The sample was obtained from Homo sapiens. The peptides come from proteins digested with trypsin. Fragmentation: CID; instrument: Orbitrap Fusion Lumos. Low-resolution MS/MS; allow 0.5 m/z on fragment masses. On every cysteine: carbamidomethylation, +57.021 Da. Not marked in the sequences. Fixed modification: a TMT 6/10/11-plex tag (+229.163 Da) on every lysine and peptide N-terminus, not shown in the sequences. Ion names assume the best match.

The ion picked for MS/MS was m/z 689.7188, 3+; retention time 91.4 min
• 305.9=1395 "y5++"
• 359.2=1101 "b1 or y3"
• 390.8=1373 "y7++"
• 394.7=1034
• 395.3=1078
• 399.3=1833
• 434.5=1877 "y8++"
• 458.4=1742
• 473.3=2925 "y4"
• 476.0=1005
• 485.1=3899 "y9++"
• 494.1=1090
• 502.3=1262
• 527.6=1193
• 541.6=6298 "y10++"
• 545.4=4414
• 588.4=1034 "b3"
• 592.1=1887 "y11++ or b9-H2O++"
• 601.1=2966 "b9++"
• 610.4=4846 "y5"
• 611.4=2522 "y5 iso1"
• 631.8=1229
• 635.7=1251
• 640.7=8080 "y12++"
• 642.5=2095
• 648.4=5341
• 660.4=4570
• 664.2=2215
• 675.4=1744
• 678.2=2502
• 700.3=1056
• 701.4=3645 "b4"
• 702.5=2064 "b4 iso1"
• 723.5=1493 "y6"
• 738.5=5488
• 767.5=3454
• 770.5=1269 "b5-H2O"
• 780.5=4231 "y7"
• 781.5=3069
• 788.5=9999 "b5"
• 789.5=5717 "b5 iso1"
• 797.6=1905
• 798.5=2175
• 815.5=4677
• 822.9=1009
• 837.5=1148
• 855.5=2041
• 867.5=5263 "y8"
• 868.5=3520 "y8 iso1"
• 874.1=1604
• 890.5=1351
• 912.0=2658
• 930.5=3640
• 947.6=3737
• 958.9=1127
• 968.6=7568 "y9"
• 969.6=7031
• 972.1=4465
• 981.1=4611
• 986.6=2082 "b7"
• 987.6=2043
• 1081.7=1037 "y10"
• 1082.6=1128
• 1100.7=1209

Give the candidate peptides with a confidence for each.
{"EQTLSPTITSGLHNIAR": "99%"}

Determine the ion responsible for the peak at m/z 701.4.
The identity of the m/z 701.4 peak is b4: the first 4 residues (EQTL), charge 1+.

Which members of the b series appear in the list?
b3, b4, b5, b7 and b9.